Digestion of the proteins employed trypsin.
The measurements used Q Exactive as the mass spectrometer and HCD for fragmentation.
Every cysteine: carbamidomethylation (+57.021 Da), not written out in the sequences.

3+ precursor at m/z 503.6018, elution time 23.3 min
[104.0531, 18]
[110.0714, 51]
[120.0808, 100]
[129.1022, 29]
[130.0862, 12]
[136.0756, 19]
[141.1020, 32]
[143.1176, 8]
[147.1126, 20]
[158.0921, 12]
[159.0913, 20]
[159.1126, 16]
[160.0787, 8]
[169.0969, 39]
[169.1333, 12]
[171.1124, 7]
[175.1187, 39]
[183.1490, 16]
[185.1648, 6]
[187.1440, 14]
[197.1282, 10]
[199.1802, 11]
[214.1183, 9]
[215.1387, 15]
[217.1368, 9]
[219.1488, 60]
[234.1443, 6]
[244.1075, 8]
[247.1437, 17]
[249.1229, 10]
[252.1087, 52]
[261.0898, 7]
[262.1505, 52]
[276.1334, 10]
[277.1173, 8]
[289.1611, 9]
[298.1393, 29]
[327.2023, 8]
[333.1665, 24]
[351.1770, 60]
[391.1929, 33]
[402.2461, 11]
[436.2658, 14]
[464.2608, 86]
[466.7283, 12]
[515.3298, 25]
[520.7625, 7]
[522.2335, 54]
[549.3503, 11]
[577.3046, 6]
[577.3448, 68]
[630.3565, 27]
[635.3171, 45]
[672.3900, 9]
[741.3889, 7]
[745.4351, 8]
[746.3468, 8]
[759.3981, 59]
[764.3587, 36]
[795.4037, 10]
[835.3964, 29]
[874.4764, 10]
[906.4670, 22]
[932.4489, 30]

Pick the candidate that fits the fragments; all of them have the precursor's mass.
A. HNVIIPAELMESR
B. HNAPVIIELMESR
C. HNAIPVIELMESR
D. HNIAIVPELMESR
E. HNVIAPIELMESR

A; HNVIIPAELMESR. Matches among the b and y ions: 15 for A, 9 for B, 9 for C, 9 for D and 11 for E.

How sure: 99%
Assignments: 104.0531 -> imm. M, 110.0714 -> imm. H, 141.1020 -> internal-PA-CO, 158.0921 -> y1-NH3, 169.0969 -> internal-PA, 175.1187 -> y1, 214.1183 -> internal-NV, 252.1087 -> b2, 261.0898 -> internal-ME, 262.1505 -> y2, 298.1393 -> internal-PAE, 327.2023 -> internal-NVI, 333.1665 -> b3-H2O, 351.1770 -> b3, 391.1929 -> y3, 436.2658 -> a4, 464.2608 -> b4, 466.7283 -> y8++, 522.2335 -> y4, 549.3503 -> a5, 577.3448 -> b5, 635.3171 -> y5, 745.4351 -> b7, 746.3468 -> y6-H2O, 764.3587 -> y6, 835.3964 -> y7, 874.4764 -> b8, 932.4489 -> y8